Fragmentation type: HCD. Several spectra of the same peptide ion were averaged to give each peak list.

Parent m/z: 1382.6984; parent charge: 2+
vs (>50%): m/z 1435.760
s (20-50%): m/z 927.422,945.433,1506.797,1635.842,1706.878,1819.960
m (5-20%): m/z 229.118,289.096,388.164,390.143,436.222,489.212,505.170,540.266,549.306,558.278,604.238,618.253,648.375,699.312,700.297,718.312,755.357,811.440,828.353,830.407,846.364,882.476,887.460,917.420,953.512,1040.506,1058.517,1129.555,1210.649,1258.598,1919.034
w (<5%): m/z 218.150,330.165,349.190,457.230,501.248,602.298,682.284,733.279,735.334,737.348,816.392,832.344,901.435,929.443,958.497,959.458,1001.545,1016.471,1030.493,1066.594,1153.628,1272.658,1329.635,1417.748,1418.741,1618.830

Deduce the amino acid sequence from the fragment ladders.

The precursor ion (m/z 1382.6984, charge 2+) has a neutral mass of 2763.382 Da.

y-ion ladder, read starting at the C-terminus, from H2O plus a proton (19.018):
y2 218.150: +199.132 = a mass that would fit A + K
y3 349.190: +131.040 = M
y4 436.222: +87.032 = S
y5 549.306: +113.084 = L/I
y6 648.375: +99.069 = V
y7 811.440: +163.065 = Y
y8 882.476: +71.036 = A
y9 953.512: +71.036 = A
y10 1066.594: +113.082 = L/I
y11 1153.628: +87.034 = S
y12 1210.649: +57.021 = G
y14 1435.760: +225.111 = a mass that would fit P + Q
y15 1506.797: +71.037 = A
y16 1635.842: +129.045 = E
y17 1706.878: +71.036 = A
y18 1819.960: +113.082 = L/I
y19 1919.034: +99.074 = V
Delta (MH+ - last y): 845.36 = an unread stretch

b series, read from the N-terminus, starting from a proton (1.007):
b2 229.118: +228.111 = a mass that would fit D + L/I, or E + V, or M + P
b4 457.230: +228.112 = a mass that would fit D + L/I, or E + V, or M + P
b5 558.278: +101.048 = T
b? 718.312: +160.034 = a mass that would fit C + G
b? 846.364: +128.052 = Q
b? 945.433: +99.069 = V
b? 1058.517: +113.084 = L/I
b? 1129.555: +71.038 = A
b? 1258.598: +129.043 = E
b? 1329.635: +71.037 = A

From these steps alone: [gap 228.111][gap 228.112]T[gap 160.034]QVLAEA[gap 225.111]GSLAAYVLSM[gap 199.132]. Any L could be I.

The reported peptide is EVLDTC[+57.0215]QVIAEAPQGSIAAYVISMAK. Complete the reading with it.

- EV: calculated 228.111, observed 228.111
- LD: calculated 228.111, observed 228.112
- C[+57.0215]: calculated 160.031, observed 160.034
- PQ: calculated 225.111, observed 225.111
- AK: calculated 199.132, observed 199.132
Its calculated mass is 2763.382 Da, and the precursor gives 2763.382.

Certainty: 0.99
Identified fragments: 218.15: y2; 349.19: y3; 436.22: y4; 549.31: y5; 648.38: y6; 811.44: y7; 882.48: y8; 953.51: y9; 1066.59: y10; 1153.63: y11; 1210.65: y12; 1435.76: y14; 1506.80: y15; 1635.84: y16; 1706.88: y17; 1819.96: y18; 1919.03: y19; 229.12: b2; 457.23: b4; 558.28: b5; 718.31: b6; 846.36: b7; 945.43: b8; 1058.52: b9; 1129.56: b10; 1258.60: b11; 1329.64: b12; 1417.75: y14-H2O; 1418.74: y14-NH3; 540.27: b5-H2O; 700.30: b6-H2O; 828.35: b7-H2O; 927.42: b8-H2O; 1040.51: b9-H2O; 289.10: int C[+57.0215]Q; 330.17: int LDT; 388.16: int C[+57.0215]QV; 390.14: int TC[+57.0215]Q; 489.21: int TC[+57.0215]QV; 501.25: int C[+57.0215]QVI; 505.17: int DTC[+57.0215]Q